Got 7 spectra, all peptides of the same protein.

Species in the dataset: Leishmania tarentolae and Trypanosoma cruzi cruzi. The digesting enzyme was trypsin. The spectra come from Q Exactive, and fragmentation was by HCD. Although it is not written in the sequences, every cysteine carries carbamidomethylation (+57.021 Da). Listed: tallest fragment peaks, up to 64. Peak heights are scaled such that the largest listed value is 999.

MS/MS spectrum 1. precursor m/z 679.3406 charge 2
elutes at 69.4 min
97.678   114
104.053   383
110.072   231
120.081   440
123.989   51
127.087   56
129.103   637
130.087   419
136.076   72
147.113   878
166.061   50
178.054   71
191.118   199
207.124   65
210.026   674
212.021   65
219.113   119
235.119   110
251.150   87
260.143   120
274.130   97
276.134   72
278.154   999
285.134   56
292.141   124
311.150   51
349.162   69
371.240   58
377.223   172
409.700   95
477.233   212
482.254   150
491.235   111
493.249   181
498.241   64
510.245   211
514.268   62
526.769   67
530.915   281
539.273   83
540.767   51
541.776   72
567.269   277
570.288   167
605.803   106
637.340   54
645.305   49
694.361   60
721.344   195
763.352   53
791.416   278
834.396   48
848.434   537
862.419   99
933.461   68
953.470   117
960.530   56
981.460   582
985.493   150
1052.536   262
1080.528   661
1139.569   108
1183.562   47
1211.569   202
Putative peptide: FAGPHGPGPYVMK
How sure: confident, 99%
Fragment ions:
97.678   114 = ?
104.053   383 = imm M
110.072   231 = imm H
120.081   440 = imm F
123.989   51 = ?
127.087   56 = ?
129.103   637 = y(1)-H2O
130.087   419 = y(1)-NH3
136.076   72 = imm Y
147.113   878 = y(1)
166.061   50 = ?
178.054   71 = ?
191.118   199 = a(2)
207.124   65 = internal PH-CO
210.026   674 = ?
212.021   65 = ?
219.113   119 = b(2)
235.119   110 = internal PH
251.150   87 = ?
260.143   120 = y(2)-H2O
274.130   97 = ?
276.134   72 = b(3)
278.154   999 = y(2)
285.134   56 = ?
292.141   124 = internal GPH
311.150   51 = ?
349.162   69 = internal GPHG
371.240   58 = ?
377.223   172 = y(3)
409.700   95 = b(9)^2+
477.233   212 = ?
482.254   150 = a(5)
491.235   111 = b(10)^2+
493.249   181 = y(9)^2+
498.241   64 = ?
510.245   211 = b(5)
514.268   62 = internal PGPYV
526.769   67 = ?
530.915   281 = ?
539.273   83 = a(6)
540.767   51 = b(11)^2+
541.776   72 = y(10)^2+
567.269   277 = b(6)
570.288   167 = y(11)^2+
605.803   106 = y(12)^2+
637.340   54 = y(5)
645.305   49 = internal PGPYVM
694.361   60 = y(6)
721.344   195 = b(8)
763.352   53 = ?
791.416   278 = y(7)
834.396   48 = ?
848.434   537 = y(8)
862.419   99 = ?
933.461   68 = ?
953.470   117 = a(10)
960.530   56 = ?
981.460   582 = b(10)
985.493   150 = y(9)
1052.536   262 = a(11)
1080.528   661 = b(11)
1139.569   108 = y(11)
1183.562   47 = ?
1211.569   202 = b(12)

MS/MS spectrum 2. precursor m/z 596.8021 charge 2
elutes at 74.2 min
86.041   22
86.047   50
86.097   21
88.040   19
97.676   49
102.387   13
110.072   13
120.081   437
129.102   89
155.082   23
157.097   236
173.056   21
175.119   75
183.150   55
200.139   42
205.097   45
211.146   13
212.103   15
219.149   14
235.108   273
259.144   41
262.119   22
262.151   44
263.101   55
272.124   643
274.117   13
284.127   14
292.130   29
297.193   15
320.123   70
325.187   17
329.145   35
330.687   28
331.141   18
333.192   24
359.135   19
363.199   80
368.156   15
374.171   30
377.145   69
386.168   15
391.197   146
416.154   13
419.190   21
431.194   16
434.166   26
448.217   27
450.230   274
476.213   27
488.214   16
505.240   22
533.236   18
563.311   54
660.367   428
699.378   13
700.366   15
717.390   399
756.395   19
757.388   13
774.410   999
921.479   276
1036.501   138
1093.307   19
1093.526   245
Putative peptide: VGDFGGPISTSR
How sure: confident, 99%
Fragment ions:
86.041   22 = ?
86.047   50 = ?
86.097   21 = imm L/I
88.040   19 = imm D
97.676   49 = ?
102.387   13 = ?
110.072   13 = ?
120.081   437 = imm F
129.102   89 = a(2)
155.082   23 = internal GP
157.097   236 = b(2)
173.056   21 = internal GD
175.119   75 = y(1)
183.150   55 = internal PI-CO
200.139   42 = ?
205.097   45 = internal FG
211.146   13 = internal PI
212.103   15 = internal GGP
219.149   14 = ?
235.108   273 = internal DF-CO
259.144   41 = ?
262.119   22 = internal FGG
262.151   44 = y(2)
263.101   55 = internal DF
272.124   643 = b(3)
274.117   13 = ?
284.127   14 = ?
292.130   29 = ?
297.193   15 = ?
320.123   70 = internal GDF
325.187   17 = internal GGPI
329.145   35 = ?
330.687   28 = y(6)^2+
331.141   18 = ?
333.192   24 = ?
359.135   19 = ?
363.199   80 = y(3)
368.156   15 = ?
374.171   30 = ?
377.145   69 = internal GDFG
386.168   15 = ?
391.197   146 = a(4)
416.154   13 = ?
419.190   21 = b(4)
431.194   16 = ?
434.166   26 = ?
448.217   27 = a(5)
450.230   274 = y(4)
476.213   27 = b(5)
488.214   16 = ?
505.240   22 = a(6)
533.236   18 = b(6)
563.311   54 = y(5)
660.367   428 = y(6)
699.378   13 = y(7)-H2O
700.366   15 = y(7)-NH3
717.390   399 = y(7)
756.395   19 = y(8)-H2O
757.388   13 = y(8)-NH3
774.410   999 = y(8)
921.479   276 = y(9)
1036.501   138 = y(10)
1093.307   19 = ?
1093.526   245 = y(11)

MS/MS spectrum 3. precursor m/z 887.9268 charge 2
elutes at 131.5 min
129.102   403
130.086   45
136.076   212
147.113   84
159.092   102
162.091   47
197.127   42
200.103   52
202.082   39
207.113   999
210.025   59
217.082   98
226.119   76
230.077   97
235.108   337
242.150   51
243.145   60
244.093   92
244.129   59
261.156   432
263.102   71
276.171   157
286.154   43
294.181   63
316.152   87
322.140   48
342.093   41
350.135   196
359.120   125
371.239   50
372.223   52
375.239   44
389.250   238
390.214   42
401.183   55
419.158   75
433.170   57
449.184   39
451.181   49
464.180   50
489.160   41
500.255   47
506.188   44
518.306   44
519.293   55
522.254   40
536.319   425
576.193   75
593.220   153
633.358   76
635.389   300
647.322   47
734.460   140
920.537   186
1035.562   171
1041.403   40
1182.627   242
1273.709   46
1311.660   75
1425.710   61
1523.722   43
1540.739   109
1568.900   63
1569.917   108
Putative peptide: SFDNEFDWVVFKNK
How sure: confident, 99%
Fragment ions:
129.102   403 = y(1)-H2O
130.086   45 = y(1)-NH3
136.076   212 = ?
147.113   84 = y(1)
159.092   102 = imm W
162.091   47 = ?
197.127   42 = ?
200.103   52 = ?
202.082   39 = internal DN-CO
207.113   999 = a(2)
210.025   59 = ?
217.082   98 = ?
226.119   76 = ?
230.077   97 = internal DN
235.108   337 = b(2)
242.150   51 = ?
243.145   60 = y(2)-H2O
244.093   92 = internal NE
244.129   59 = y(2)-NH3
261.156   432 = y(2)
263.102   71 = internal FD
276.171   157 = internal FK
286.154   43 = internal WV
294.181   63 = ?
316.152   87 = ?
322.140   48 = a(3)
342.093   41 = ?
350.135   196 = b(3)
359.120   125 = internal DNE
371.239   50 = y(3)-H2O
372.223   52 = y(3)-NH3
375.239   44 = internal VFK
389.250   238 = y(3)
390.214   42 = internal FKN
401.183   55 = internal DWV
419.158   75 = ?
433.170   57 = ?
449.184   39 = internal FDW
451.181   49 = ?
464.180   50 = b(4)
489.160   41 = ?
500.255   47 = ?
506.188   44 = internal FDNE
518.306   44 = y(4)-H2O
519.293   55 = y(4)-NH3
522.254   40 = ?
536.319   425 = y(4)
576.193   75 = b(5)-NH3
593.220   153 = b(5)
633.358   76 = ?
635.389   300 = y(5)
647.322   47 = ?
734.460   140 = y(6)
920.537   186 = y(7)
1035.562   171 = y(8)
1041.403   40 = b(8)
1182.627   242 = y(9)
1273.709   46 = ?
1311.660   75 = y(10)
1425.710   61 = y(11)
1523.722   43 = y(12)-NH3
1540.739   109 = y(12)
1568.900   63 = ?
1569.917   108 = ?
Probable second peptide in the scan: YASEVLQAQTPVVALKEAQPELFK/3 at m/z 887.15, with y(2) 294.181, b(4) 451.181, y(5) 633.358, y(11) 1273.709, y(14) 1568.900

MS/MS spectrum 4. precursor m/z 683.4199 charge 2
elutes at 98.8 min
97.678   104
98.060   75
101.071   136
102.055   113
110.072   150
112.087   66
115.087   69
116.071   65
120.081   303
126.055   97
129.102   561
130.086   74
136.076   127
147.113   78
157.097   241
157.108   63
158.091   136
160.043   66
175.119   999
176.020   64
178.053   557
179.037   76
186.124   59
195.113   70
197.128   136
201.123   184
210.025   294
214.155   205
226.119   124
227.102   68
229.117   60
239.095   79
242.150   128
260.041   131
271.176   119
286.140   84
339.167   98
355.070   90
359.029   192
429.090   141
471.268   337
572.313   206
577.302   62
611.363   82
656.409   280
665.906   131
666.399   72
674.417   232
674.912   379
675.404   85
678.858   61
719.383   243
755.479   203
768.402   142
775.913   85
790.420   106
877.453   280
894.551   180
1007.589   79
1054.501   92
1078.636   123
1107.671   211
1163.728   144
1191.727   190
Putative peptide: QLNVRVPSLALR
How sure: confident, 99%
Fragment ions:
97.678   104 = ?
98.060   75 = ?
101.071   136 = a(1)
102.055   113 = ?
110.072   150 = ?
112.087   66 = imm R-NH3
115.087   69 = ?
116.071   65 = ?
120.081   303 = ?
126.055   97 = ?
129.102   561 = ?
130.086   74 = ?
136.076   127 = ?
147.113   78 = ?
157.097   241 = ?
157.108   63 = y(1)-H2O
158.091   136 = y(1)-NH3
160.043   66 = ?
175.119   999 = y(1)
176.020   64 = ?
178.053   557 = ?
179.037   76 = ?
186.124   59 = ?
195.113   70 = ?
197.128   136 = ?
201.123   184 = ?
210.025   294 = ?
214.155   205 = a(2)
226.119   124 = ?
227.102   68 = ?
229.117   60 = ?
239.095   79 = ?
242.150   128 = b(2)
260.041   131 = ?
271.176   119 = y(2)-NH3
286.140   84 = ?
339.167   98 = b(3)-NH3
355.070   90 = ?
359.029   192 = ?
429.090   141 = ?
471.268   337 = ?
572.313   206 = ?
577.302   62 = ?
611.363   82 = b(5)
656.409   280 = y(6)
665.906   131 = ?
666.399   72 = ?
674.417   232 = prec-H2O^2+
674.912   379 = prec-NH3^2+
675.404   85 = ?
678.858   61 = ?
719.383   243 = ?
755.479   203 = y(7)
768.402   142 = ?
775.913   85 = ?
790.420   106 = ?
877.453   280 = ?
894.551   180 = y(8)-NH3
1007.589   79 = ?
1054.501   92 = ?
1078.636   123 = b(10)
1107.671   211 = y(10)-NH3
1163.728   144 = a(11)
1191.727   190 = b(11)

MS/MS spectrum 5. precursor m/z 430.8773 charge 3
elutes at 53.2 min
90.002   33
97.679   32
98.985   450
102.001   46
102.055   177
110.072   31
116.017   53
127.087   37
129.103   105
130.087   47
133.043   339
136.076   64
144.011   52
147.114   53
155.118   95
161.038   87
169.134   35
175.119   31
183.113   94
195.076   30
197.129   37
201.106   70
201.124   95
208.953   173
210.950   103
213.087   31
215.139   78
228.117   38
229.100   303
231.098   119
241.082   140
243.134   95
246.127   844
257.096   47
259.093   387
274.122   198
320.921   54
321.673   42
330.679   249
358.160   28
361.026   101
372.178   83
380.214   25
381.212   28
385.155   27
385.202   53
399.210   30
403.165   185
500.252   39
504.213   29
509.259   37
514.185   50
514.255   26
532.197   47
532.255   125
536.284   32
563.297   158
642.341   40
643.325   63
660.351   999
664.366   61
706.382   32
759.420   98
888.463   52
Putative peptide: CLEEVPMREK
How sure: confident, 99%
Fragment ions:
90.002   33 = ?
97.679   32 = ?
98.985   450 = ?
102.001   46 = ?
102.055   177 = imm E
110.072   31 = ?
116.017   53 = ?
127.087   37 = ?
129.103   105 = y(1)-H2O
130.087   47 = y(1)-NH3
133.043   339 = a(1)
136.076   64 = ?
144.011   52 = ?
147.114   53 = y(1)
155.118   95 = ?
161.038   87 = ?
169.134   35 = internal VP-CO
175.119   31 = ?
183.113   94 = ?
195.076   30 = ?
197.129   37 = internal VP
201.106   70 = internal PM-CO
201.124   95 = ?
208.953   173 = ?
210.950   103 = ?
213.087   31 = ?
215.139   78 = internal LE-CO
228.117   38 = ?
229.100   303 = internal PM
231.098   119 = internal EE-CO
241.082   140 = internal EE-H2O
243.134   95 = internal LE
246.127   844 = a(2)
257.096   47 = ?
259.093   387 = internal EE
274.122   198 = b(2)
320.921   54 = ?
321.673   42 = y(5)-H2O^2+
330.679   249 = y(5)^2+
358.160   28 = internal EEV
361.026   101 = ?
372.178   83 = internal LEE
380.214   25 = y(6)^2+
381.212   28 = ?
385.155   27 = b(3)-H2O
385.202   53 = internal PMR
399.210   30 = ?
403.165   185 = b(3)
500.252   39 = y(8)-H2O^2+
504.213   29 = ?
509.259   37 = y(8)^2+
514.185   50 = ?
514.255   26 = ?
532.197   47 = ?
532.255   125 = ?
536.284   32 = ?
563.297   158 = y(4)
642.341   40 = y(5)-H2O
643.325   63 = y(5)-NH3
660.351   999 = y(5)
664.366   61 = ?
706.382   32 = ?
759.420   98 = y(6)
888.463   52 = y(7)

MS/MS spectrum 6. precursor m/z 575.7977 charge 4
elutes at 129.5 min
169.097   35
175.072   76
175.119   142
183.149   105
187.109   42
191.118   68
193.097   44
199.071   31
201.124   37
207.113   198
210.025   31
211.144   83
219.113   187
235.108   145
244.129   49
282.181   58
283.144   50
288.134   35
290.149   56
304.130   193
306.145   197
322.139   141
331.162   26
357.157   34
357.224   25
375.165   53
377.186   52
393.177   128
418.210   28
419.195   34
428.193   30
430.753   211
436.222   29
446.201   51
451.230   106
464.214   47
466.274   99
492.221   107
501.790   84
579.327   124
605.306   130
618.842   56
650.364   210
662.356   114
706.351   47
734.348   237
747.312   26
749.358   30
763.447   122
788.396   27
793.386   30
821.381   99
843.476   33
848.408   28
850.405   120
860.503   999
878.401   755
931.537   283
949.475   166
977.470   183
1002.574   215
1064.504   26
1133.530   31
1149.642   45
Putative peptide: GYRDIESGVSSFAAPLAKFER
How sure: confident, 99%
Fragment ions:
169.097   35 = internal AP
175.072   76 = internal SS
175.119   142 = y(1)
183.149   105 = internal PL-CO
187.109   42 = internal VS
191.118   68 = internal FA-CO
193.097   44 = a(2)
199.071   31 = ?
201.124   37 = ?
207.113   198 = internal SF-CO
210.025   31 = ?
211.144   83 = internal PL
219.113   187 = internal FA
235.108   145 = internal SF
244.129   49 = internal SGV
282.181   58 = internal APL
283.144   50 = ?
288.134   35 = internal SFA-H2O
290.149   56 = internal FAA
304.130   193 = internal SSF-H2O
306.145   197 = internal SFA
322.139   141 = internal SSF
331.162   26 = internal SGVS
357.157   34 = ?
357.224   25 = ?
375.165   53 = ?
377.186   52 = internal SFAA
393.177   128 = internal SSFA
418.210   28 = ?
419.195   34 = ?
428.193   30 = ?
430.753   211 = y(7)^2+
436.222   29 = ?
446.201   51 = ?
451.230   106 = y(3)
464.214   47 = ?
466.274   99 = y(8)^2+
492.221   107 = b(4)
501.790   84 = y(9)^2+
579.327   124 = y(4)
605.306   130 = b(5)
618.842   56 = y(11)^2+
650.364   210 = y(5)
662.356   114 = y(12)^2+
706.351   47 = a(6)
734.348   237 = b(6)
747.312   26 = ?
749.358   30 = ?
763.447   122 = y(6)
788.396   27 = ?
793.386   30 = a(7)
821.381   99 = b(7)
843.476   33 = y(7)-NH3
848.408   28 = ?
850.405   120 = a(8)
860.503   999 = y(7)
878.401   755 = b(8)
931.537   283 = y(8)
949.475   166 = a(9)
977.470   183 = b(9)
1002.574   215 = y(9)
1064.504   26 = b(10)
1133.530   31 = b(11)-H2O
1149.642   45 = y(10)

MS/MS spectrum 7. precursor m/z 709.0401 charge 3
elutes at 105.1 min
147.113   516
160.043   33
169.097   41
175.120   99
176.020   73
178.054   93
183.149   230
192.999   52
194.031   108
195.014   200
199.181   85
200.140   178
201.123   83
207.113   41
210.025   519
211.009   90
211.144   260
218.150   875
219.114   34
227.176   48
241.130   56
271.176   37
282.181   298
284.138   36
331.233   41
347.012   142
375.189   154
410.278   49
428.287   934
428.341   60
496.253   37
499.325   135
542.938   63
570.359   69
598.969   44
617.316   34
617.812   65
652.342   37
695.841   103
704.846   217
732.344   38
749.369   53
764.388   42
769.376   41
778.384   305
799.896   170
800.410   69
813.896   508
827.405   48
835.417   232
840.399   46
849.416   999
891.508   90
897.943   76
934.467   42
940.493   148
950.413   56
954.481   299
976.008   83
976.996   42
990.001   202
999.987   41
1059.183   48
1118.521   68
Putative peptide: TRGYRDIESGVSSFAAPLAK
How sure: confident, 99%
Fragment ions:
147.113   516 = y(1)
160.043   33 = ?
169.097   41 = internal AP
175.120   99 = ?
176.020   73 = ?
178.054   93 = ?
183.149   230 = internal PL-CO
192.999   52 = ?
194.031   108 = ?
195.014   200 = ?
199.181   85 = ?
200.140   178 = y(2)-H2O
201.123   83 = y(2)-NH3
207.113   41 = ?
210.025   519 = ?
211.009   90 = ?
211.144   260 = internal PL
218.150   875 = y(2)
219.114   34 = internal FA
227.176   48 = ?
241.130   56 = b(2)-NH3
271.176   37 = ?
282.181   298 = internal APL
284.138   36 = ?
331.233   41 = y(3)
347.012   142 = ?
375.189   154 = b(6)^2+
410.278   49 = y(4)-H2O
428.287   934 = y(4)
428.341   60 = ?
496.253   37 = b(8)^2+
499.325   135 = y(5)
542.938   63 = ?
570.359   69 = y(6)
598.969   44 = ?
617.316   34 = b(5)-NH3
617.812   65 = b(11)^2+
652.342   37 = ?
695.841   103 = b(13)-H2O^2+
704.846   217 = b(13)^2+
732.344   38 = b(6)-NH3
749.369   53 = b(6)
764.388   42 = ?
769.376   41 = b(14)-H2O^2+
778.384   305 = b(14)^2+
799.896   170 = ?
800.410   69 = ?
813.896   508 = b(15)^2+
827.405   48 = ?
835.417   232 = ?
840.399   46 = ?
849.416   999 = b(16)^2+
891.508   90 = ?
897.943   76 = b(17)^2+
934.467   42 = ?
940.493   148 = ?
950.413   56 = ?
954.481   299 = b(18)^2+
976.008   83 = ?
976.996   42 = ?
990.001   202 = b(19)^2+
999.987   41 = ?
1059.183   48 = ?
1118.521   68 = b(10)-NH3

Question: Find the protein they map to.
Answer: Uncharacterized protein (LtaPh_2214500, A0A640KHV4, Leishmania tarentolae).

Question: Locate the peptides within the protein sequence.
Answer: FAGPHGPGPYVMK (37-49), CLEEVPMREK (108-117), TRGYRDIESGVSSFAAPLAK (118-137), GYRDIESGVSSFAAPLAKFER (120-140), QLNVRVPSLALR (141-152), SFDNEFDWVVFKNK (396-409), VGDFGGPISTSR (429-440).

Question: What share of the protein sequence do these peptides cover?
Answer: They cover 84 of 445 residues (19%).